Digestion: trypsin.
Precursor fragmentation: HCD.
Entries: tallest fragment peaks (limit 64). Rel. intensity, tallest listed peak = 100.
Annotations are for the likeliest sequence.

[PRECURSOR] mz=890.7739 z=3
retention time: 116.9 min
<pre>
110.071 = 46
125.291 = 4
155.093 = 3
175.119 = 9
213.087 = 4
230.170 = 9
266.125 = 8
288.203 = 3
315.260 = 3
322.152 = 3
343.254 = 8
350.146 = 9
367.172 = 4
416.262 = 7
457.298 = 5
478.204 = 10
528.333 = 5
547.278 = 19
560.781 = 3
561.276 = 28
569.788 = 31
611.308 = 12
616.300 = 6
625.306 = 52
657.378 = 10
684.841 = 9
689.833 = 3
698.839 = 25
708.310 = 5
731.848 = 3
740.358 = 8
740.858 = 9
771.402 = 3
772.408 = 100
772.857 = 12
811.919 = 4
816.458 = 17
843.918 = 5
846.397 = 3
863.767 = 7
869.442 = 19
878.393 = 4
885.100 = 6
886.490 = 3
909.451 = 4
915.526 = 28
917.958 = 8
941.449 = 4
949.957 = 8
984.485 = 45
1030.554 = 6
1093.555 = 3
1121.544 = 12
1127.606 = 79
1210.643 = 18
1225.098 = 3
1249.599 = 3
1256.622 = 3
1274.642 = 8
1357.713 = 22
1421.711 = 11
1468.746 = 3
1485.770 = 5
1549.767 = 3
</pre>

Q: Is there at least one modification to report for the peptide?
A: Yes. Modification list: a TMT 6/10/11-plex tag on the N-terminus and oxidation on M11.

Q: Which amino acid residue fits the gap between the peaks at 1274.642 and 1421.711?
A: The difference is 147.069, which corresponds to phenylalanine (F), residue mass 147.068.

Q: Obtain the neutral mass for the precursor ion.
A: 2669.300 Da, obtained as 3 × (m/z − 1.00728).

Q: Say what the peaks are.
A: 772.408 [b5], 1127.606 [y10], 625.306 [b9^2+], 110.071 [imm H], 984.485 [b7], 915.526 [y8], 561.276 [b8^2+], 698.839 [b10^2+], 1357.713 [y12-CH4SO], 869.442 [precursor-CH4SO^3+], 1210.643 [y11-CH4SO], 816.458 [y7], 1121.544 [b8], 1421.711 [y12], 478.204 [int(PDHQ)], 657.378 [b4], 175.119 [y1], 230.170 [intact tag], 350.146 [int(PDH)], 266.125 [int(HQ)], 917.958 [y16-CH4SO^2+], 1274.642 [y11], 343.254 [b1], 949.957 [y16^2+], 416.262 [y3], 616.300 [b9-H2O^2+], 885.100 [precursor-NH3^3+], 1030.554 [y9], 1485.770 [y13-CH4SO], 843.918 [y14^2+], 457.298 [b2], 528.333 [b3], 213.087 [int(DP)], 811.919 [y14-CH4SO^2+], 878.393 [b13^2+], 941.449 [y16-NH3^2+], 689.833 [b10-H2O^2+], 1093.555 [a8], 1549.767 [y13], 1256.622 [y11-H2O], 315.260 [a1], 1249.599 [b9], 288.203 [y2]

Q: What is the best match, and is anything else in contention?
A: [+229.1629]-LNAEDPDHQFM[+15.9949]PDVGTLEQLR (0.99)

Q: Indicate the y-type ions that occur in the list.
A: y1, y2, y3, y7, y8, y9, y10, y11, y12, y13, y14 and y16.